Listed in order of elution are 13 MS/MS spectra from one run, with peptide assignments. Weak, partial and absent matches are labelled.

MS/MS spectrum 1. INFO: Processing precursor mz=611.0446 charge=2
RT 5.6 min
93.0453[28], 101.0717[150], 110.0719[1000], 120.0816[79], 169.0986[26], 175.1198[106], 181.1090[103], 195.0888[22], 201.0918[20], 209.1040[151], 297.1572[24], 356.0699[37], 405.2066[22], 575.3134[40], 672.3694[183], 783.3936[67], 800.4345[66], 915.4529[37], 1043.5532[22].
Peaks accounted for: no ion series assigned
Suggested sequence: unidentified

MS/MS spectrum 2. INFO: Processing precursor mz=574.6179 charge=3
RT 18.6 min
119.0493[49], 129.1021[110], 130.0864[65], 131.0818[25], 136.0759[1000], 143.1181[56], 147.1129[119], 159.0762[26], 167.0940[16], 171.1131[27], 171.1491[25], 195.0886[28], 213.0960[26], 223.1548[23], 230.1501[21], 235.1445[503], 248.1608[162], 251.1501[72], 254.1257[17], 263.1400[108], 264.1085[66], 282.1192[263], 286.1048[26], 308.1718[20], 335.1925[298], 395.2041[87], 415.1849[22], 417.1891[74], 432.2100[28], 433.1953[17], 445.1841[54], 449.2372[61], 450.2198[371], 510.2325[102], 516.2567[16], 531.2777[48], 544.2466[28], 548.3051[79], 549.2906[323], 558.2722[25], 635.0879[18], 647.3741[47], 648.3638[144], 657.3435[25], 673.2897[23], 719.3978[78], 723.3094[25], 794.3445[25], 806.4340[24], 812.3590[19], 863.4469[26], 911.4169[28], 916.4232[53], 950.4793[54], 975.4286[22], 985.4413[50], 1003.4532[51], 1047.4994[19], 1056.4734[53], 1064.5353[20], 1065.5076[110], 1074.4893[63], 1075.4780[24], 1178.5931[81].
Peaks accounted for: no ion series assigned
Suggested sequence: no confident match
Several fragments fit a peptide of similar m/z: VYSGHLDSGSAVVNSTK (3+), giving y1 147.11, y2 248.16, b2 263.14, y3 335.19, y4 449.24, y5 548.31, y6 647.37, b10 1003.45, b11 1074.49

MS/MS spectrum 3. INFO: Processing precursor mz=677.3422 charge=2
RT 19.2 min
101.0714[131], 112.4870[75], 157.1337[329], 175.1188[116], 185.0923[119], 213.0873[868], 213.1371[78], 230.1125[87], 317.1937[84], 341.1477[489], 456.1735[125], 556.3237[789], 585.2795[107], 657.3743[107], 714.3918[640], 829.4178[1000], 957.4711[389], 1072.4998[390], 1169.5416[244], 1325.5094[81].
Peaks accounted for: no ion series assigned
Suggested sequence: unknown

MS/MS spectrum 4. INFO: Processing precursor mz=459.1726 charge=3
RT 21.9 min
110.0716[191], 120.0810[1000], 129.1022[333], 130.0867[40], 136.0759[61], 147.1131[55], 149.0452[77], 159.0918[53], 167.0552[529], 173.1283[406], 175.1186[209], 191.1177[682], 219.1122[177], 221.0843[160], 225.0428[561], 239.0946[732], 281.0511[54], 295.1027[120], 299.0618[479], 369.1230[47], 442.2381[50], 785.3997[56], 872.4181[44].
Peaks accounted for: no ion series assigned
Suggested sequence: none found

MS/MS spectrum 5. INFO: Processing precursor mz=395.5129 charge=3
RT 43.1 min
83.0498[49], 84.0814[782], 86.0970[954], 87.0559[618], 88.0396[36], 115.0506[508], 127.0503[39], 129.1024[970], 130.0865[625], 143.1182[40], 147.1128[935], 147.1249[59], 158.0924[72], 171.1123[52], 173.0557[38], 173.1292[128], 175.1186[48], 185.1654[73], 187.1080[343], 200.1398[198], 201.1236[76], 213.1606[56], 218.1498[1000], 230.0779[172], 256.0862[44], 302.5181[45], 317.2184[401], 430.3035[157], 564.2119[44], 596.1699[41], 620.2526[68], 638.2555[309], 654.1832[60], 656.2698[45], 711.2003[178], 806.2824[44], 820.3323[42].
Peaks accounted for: no ion series assigned
Suggested sequence: no reliable match

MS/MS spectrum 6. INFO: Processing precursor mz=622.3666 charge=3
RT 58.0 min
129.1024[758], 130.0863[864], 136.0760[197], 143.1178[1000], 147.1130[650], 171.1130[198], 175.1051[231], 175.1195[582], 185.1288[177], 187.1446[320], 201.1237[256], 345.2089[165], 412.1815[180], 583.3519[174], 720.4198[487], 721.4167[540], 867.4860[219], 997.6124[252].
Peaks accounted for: no ion series assigned
Suggested sequence: not identified

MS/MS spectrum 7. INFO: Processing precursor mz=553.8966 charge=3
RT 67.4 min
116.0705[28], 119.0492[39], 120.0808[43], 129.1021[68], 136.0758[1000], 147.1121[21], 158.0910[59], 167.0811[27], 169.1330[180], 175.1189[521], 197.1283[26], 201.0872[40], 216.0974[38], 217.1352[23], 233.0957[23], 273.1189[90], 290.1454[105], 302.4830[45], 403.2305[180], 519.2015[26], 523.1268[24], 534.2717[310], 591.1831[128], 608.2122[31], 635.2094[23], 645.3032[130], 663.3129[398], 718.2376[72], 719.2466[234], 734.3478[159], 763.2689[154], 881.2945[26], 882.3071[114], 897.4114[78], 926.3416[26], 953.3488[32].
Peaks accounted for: no ion series assigned
Suggested sequence: no confident match

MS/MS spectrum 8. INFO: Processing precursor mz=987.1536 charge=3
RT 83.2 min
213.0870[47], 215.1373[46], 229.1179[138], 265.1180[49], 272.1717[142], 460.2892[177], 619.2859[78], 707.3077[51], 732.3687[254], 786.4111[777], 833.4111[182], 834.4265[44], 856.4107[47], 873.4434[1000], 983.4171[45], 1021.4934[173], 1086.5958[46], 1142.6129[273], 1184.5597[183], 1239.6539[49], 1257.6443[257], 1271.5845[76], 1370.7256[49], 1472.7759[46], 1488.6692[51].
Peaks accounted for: no ion series assigned
Suggested sequence: no reliable match
Several fragments fit a peptide of similar m/z: RM[+15.9949]DSLLTSTYSSETLDGVLSPNDTLAR (3+), giving y4 460.29, b5 619.29, b6 732.37, y7 786.41, y8 873.44, b9 1021.49, y11 1142.61, b10 1184.56, y12 1257.64, y13 1370.73

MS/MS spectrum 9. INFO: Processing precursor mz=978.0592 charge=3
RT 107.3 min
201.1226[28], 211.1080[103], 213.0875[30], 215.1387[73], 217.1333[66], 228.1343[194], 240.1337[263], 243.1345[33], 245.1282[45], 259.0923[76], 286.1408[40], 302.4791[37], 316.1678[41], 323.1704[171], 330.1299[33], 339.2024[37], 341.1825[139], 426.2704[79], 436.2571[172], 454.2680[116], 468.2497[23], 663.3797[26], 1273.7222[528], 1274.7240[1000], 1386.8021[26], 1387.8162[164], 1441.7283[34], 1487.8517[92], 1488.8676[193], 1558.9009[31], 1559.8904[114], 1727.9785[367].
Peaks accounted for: no ion series assigned
Suggested sequence: no peptide assigned

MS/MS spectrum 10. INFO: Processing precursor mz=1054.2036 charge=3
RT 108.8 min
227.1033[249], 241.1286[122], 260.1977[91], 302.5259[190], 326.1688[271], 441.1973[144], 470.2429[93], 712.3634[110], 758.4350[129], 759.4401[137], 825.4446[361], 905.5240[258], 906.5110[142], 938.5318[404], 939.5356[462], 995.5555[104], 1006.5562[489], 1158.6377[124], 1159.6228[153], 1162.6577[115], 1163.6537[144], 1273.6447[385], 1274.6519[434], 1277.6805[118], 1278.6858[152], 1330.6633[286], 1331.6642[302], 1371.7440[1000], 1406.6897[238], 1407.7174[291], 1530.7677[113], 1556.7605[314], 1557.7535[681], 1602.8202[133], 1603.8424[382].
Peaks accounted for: no ion series assigned
Suggested sequence: no confident match
Several fragments fit a peptide of similar m/z: TRPDLEIIGYDGPEPVEDGVTFAENALIK (3+), giving y2 260.20, b6 712.36, b7 825.44, b8 938.53, b9 995.56, y9 1006.56, b11 1273.64, y12 1277.68, b12 1330.66, b14 1556.76

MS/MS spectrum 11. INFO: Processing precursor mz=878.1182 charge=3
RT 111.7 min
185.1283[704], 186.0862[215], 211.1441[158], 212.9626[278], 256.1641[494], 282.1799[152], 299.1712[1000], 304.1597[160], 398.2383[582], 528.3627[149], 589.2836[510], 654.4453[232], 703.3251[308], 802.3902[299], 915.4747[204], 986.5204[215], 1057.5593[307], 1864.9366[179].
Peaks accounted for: no ion series assigned
Suggested sequence: unidentified
Several fragments fit a peptide of similar m/z: NALVVATEDGSVGNFVAAIVNPTDEK (3+), giving b2 186.09, b3 299.17, b4 398.24, y5 589.28, y6 703.33, y7 802.39, y8 915.47, y9 986.52, y10 1057.56

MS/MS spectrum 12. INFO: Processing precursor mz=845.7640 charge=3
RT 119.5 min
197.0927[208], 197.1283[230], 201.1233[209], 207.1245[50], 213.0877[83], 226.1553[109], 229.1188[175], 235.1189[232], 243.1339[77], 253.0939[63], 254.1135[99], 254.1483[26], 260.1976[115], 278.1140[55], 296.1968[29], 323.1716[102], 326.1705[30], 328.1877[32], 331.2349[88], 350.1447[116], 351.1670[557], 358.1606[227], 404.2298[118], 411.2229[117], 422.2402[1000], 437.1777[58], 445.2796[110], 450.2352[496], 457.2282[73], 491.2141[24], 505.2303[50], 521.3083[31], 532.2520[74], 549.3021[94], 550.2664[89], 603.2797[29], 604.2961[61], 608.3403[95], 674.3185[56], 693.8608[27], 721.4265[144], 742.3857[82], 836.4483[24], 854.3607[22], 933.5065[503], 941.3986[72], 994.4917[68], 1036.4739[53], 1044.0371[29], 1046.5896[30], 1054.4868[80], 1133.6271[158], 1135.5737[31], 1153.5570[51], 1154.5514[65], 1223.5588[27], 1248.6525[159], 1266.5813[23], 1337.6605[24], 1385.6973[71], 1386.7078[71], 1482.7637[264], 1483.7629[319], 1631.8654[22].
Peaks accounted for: no ion series assigned
Suggested sequence: unidentified

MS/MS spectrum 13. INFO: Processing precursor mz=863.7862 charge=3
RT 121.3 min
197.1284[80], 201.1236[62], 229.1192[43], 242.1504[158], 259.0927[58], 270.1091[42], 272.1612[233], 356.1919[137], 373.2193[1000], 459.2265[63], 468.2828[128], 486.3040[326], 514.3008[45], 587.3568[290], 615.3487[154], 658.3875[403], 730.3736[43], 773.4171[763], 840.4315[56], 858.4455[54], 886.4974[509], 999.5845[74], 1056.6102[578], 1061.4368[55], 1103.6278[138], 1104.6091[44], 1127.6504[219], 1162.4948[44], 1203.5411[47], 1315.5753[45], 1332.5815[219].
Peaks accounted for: no ion series assigned
Suggested sequence: none found

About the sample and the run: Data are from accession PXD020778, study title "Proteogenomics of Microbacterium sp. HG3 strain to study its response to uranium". The sample comes from Microbacterium sp. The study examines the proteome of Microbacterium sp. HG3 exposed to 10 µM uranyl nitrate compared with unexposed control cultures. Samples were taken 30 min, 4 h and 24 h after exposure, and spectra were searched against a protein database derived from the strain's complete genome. Proteolysis: trypsin. MS/MS acquired on Q Exactive HF.